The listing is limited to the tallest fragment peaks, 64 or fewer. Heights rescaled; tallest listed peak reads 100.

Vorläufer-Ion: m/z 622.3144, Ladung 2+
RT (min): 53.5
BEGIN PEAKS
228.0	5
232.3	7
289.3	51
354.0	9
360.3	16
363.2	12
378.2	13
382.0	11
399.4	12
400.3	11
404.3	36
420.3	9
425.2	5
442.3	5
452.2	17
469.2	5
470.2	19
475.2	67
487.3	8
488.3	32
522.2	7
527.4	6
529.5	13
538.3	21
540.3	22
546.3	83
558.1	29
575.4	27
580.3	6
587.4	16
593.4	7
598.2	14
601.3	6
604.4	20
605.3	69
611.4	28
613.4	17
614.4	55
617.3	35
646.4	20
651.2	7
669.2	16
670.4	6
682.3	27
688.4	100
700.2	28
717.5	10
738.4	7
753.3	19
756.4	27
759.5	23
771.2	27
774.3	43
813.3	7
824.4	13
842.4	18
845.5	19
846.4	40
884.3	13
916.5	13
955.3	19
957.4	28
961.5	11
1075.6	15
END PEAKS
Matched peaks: [(289.3, "y3"), (774.3, "y10"), (488.3, "y6"), (575.4, "y7"), (756.4, "b11"), (646.4, "y8"), (470.2, "b7"), (845.5, "y11"), (613.4, "precursor-H2O^2"), (452.2, "b7-H2O"), (669.2, "b10"), (360.3, "y4"), (598.2, "b9"), (916.5, "y12"), (399.4, "b6"), (717.5, "y9"), (738.4, "b11-H2O"), (232.3, "y2"), (651.2, "b10-H2O"), (813.3, "b12"), (580.3, "b9-H2O"), (527.4, "b8"), (442.3, "a7")]
Sequence: AAGGAAAGAASGAAGGR
How sure: near certain, 99%
Competing matches: -
Elemental formula: C48H82N20O19; Intensity explained: 29%; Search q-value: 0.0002; Order not fixed by the main ion series: A1-A5, G16-R17

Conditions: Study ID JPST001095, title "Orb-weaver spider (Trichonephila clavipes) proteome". Species: Trichonephila clavipes. The peptides come from proteins digested with trypsin. Instrument: LTQ Orbitrap. The fragment scans are low resolution (about ±0.5 m/z).